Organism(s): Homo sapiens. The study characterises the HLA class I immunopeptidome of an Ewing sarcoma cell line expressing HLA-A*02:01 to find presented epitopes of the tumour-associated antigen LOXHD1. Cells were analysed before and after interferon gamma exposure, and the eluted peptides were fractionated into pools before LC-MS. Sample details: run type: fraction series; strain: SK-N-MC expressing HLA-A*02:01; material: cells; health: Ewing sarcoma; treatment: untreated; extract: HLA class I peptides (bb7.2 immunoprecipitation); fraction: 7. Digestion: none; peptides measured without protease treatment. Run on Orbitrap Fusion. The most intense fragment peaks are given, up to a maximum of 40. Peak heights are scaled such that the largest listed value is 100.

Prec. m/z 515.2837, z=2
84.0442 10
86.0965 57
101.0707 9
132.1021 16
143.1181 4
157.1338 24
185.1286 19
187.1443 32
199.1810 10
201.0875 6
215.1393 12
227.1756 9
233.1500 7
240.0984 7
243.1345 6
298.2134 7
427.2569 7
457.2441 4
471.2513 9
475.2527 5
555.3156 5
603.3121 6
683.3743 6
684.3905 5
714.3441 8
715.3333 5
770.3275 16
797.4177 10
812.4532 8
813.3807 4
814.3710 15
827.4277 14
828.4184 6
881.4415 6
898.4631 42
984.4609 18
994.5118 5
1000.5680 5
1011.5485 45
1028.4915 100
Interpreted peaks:
  132.1021 y1
  233.1500 y2
  475.2527 y4
  603.3121 y5
  185.1286 b2
  298.2134 b3
  427.2569 b4
  555.3156 b5
  683.3743 b6
  797.4177 b7
  898.4631 b8
  215.1393 y2-H2O
  457.2441 y4-H2O
  714.3441 y6-H2O
  715.3333 y6-NH3
  827.4277 y7-H2O
  828.4184 y7-NH3
  881.4415 b8-NH3
  157.1338 a2
  199.1810 LL-CO internal
  227.1756 LL internal
  243.1345 LE internal
  84.0442 imm E-H2O
  86.0965 imm L/I
  101.0707 imm Q
Proposed peptide: ALLEQQNTI [very high]
Mods: none
Theoretical neutral mass: 1028.5502 Da
Matched intensity: 53%
Backbone bonds with an ion: 7 of 8
Taxon: Homo sapiens
Neutral mass: 1028.553 Da
Residues the ladder does not order: A1-L2